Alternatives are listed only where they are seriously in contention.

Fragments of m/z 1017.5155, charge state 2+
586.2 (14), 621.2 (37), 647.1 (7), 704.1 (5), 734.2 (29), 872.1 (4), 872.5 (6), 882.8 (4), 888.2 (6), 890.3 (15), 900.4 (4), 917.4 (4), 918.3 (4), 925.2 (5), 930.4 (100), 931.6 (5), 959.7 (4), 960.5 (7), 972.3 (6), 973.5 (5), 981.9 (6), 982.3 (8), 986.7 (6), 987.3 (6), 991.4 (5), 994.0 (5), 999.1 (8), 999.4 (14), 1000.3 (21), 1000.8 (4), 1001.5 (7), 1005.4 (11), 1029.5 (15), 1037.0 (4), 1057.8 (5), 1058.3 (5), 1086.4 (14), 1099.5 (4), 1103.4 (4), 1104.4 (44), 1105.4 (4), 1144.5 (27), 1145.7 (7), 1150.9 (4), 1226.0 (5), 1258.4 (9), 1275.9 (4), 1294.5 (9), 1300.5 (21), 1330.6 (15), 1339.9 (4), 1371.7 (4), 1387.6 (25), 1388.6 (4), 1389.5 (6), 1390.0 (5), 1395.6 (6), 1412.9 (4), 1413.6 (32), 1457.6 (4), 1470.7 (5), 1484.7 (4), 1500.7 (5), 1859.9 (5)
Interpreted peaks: {"y5+": 621.2, "y6+": 734.2, "y8+": 930.4, "y9+": 1029.5, "y10+": 1144.5, "y11+": 1330.6, "y12+": 1387.6, "y13+": 1500.7, "b6+": 647.1, "b7+": 704.1, "b8+": 890.3, "b9+": 1005.4, "b10+": 1104.4, "b12+": 1300.5, "b13+": 1413.6, "b14+": 1470.7, "b17+": 1859.9, "b9-H2O+": 987.3, "b10-H2O+": 1086.4, "b13-H2O+": 1395.6, "b10+ isotope": 1105.4, "y12+ isotope": 1388.6}
Top candidate: VFADTLGWDVPVIGPYER
How sure: 0.99
Chemical formula: C96H140N22O27
Calculated monoisotopic mass: 2033.0258 Da
Mass error: -4.6 ppm
Intensity explained: 63%
Backbone bonds with an ion: 10 of 17
Measured neutral mass: 2033.016 Da
Order not shown by the fragments: V1-T5, P11-V12, P15-E17

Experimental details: This sample is of Rhizobium cf. leguminosarum origin. Conditions of this sample: material: whole cell lysate; treatment: sulfoquinovose. Proteins were cut into peptides with trypsin. For these measurements the instrument was LTQ Orbitrap Elite and fragmentation was done by CID. MS2 resolution: low (0.5 m/z tolerance).